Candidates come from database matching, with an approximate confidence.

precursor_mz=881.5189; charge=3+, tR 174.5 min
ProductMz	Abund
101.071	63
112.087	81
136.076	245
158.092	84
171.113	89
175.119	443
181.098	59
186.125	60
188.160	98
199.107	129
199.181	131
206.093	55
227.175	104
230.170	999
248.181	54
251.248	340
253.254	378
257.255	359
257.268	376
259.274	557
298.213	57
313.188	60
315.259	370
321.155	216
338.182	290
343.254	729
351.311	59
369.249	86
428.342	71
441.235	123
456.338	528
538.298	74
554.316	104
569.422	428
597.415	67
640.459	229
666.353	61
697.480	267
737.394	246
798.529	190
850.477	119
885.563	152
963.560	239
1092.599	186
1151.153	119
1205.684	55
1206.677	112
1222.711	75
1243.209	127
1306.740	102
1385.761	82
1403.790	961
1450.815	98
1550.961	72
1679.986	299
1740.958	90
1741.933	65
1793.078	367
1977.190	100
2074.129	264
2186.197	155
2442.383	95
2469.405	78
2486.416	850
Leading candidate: (tmt)-LLIAGTSPTRPTLELIAQSLYR (prob. 99%)
Modifications: a TMT 6/10/11-plex tag on the N-terminus | Elemental formula: C117[13C]4H205N30[15N]O34 | Calculated monoisotopic mass: 2641.5370 Da | Precursor error: -0.8 ppm | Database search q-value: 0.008 | Protein: Vitellogenin (MGAL_10B083961, A0A8B6F3S5) | Protein positions: 649-670 | Organism: Mytilus galloprovincialis | Precursor neutral mass: 2641.535 Da | Residues the ladder does not order: P8-R10, S19-L20
Assignments: 230.17 [intact tag]; 1403.79 [y12]; 343.25 [b1]; 456.34 [b2]; 175.12 [y1]; 569.42 [b3]; 315.26 [a1]; 1793.08 [b15]; 1679.99 [b14]; 338.18 [y2]; 697.48 [b5]; 2074.13 [y19]; 737.39 [y6]; 136.08 [Y immonium]; 963.56 [y8]; 640.46 [b4]; 321.16 [y2-NH3]; 798.53 [b6]; 1092.60 [y9]; 885.56 [b7]; 199.18 [int LI-CO]; 199.11 [int PT]; 441.24 [int PTLE]; 850.48 [y7]; 554.32 [int PTLEL]; 227.18 [int LI]; 1306.74 [y11]; 1977.19 [b17]; 1740.96 [y15-NH3]; 171.11 [int PT-CO]; 158.09 [y1-NH3]; 112.09 [R-NH3 immonium]; 538.30 [y4]; 428.34 [a2]; 101.07 [Q immonium]; 666.35 [y5]; 313.19 [int IAQ]; 181.10 [int PT-H2O]; 298.21 [int LIA]; 1205.68 [y10]

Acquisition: The specimen is from Mytilus galloprovincialis. The sample: material: oocytes; multiplexed conditions: seawater control, DMSO 1.5 M, ethylene glycol 1.5 M, each cryoprotectant with flash freezing or monitored slow freezing; fraction: 8. Protease: trypsin. Instrument of acquisition: LTQ Orbitrap Elite.